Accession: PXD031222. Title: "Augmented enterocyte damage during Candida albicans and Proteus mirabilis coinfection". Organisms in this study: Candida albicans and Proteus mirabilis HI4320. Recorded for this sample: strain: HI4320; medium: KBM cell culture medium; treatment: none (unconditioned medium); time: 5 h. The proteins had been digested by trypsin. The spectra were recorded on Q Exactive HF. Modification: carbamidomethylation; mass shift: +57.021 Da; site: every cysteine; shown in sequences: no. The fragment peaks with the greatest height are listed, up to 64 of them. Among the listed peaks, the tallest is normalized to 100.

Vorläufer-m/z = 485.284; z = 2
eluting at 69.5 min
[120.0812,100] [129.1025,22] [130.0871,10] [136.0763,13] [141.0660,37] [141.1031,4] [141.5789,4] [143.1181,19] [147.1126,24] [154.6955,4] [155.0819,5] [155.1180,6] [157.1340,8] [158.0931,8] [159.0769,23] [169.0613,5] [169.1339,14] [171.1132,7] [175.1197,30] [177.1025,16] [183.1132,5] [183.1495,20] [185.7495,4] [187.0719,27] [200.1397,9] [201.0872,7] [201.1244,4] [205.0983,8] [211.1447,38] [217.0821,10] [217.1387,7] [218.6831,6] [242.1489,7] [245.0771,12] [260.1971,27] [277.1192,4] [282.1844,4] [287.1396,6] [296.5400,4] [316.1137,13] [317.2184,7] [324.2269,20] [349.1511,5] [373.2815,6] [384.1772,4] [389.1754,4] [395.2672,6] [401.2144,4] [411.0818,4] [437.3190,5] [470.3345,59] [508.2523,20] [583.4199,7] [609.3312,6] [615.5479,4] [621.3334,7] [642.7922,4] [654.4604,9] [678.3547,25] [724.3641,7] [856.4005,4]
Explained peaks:
- 147.1126: y1 +K
- 260.1971: y2 +L
- 373.2815: y3 +L
- 470.3345: y4 +P
- 583.4199: y5 +L
- 654.4604: y6 +A
- 187.0719: b2 +AD
- 316.1137: b3 +E
- 129.1025: y1-H2O
- 130.0871: y1-NH3
- 169.0613: b2-H2O
- 159.0769: a2
- 282.1844: int. ALP
- 324.2269: int. LPL
- 395.2672: int. ALPL
Peptide: ADEALPLLK
Estimated confidence: high
Modifications: none; Elemental formula: C44H76N10O14; Calculated mass: 968.5542 Da; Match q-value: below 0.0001; Source protein: Thioredoxin (PMI2169, B4F1N7); Protein's organism: Proteus mirabilis; Measured neutral mass: 968.553 Da